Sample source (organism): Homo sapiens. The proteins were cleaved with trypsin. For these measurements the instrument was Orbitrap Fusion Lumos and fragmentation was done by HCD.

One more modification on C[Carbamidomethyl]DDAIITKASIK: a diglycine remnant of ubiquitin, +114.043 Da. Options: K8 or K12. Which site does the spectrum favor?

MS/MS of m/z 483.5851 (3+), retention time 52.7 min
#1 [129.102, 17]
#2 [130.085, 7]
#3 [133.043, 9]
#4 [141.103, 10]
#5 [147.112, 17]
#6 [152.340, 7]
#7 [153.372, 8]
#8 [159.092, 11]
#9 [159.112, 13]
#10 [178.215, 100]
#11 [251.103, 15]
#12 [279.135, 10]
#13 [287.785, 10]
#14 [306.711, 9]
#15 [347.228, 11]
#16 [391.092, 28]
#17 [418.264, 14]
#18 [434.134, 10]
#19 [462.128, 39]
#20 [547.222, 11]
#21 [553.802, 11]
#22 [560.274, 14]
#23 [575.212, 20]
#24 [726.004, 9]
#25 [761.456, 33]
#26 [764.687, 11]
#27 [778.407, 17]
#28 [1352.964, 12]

The location is K8: C[Carbamidomethyl]DDAIITK[GG]ASIK. There is a fit between y1 at 147.112, y3 at 347.228 and y4 at 418.264 and K8, and none between y1 at 147.112, y3 at 347.228 and y4 at 418.264 and K12.

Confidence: 99%
Marked peaks: 462.128 [b4]; 761.456 [y6]; 391.092 [b3]; 575.212 [b5]; 129.102 [y1-H2O]; 147.112 [y1]; 418.264 [y4]; 347.228 [y3]; 434.134 [a4]; 133.043 [a1]; 130.085 [y1-NH3]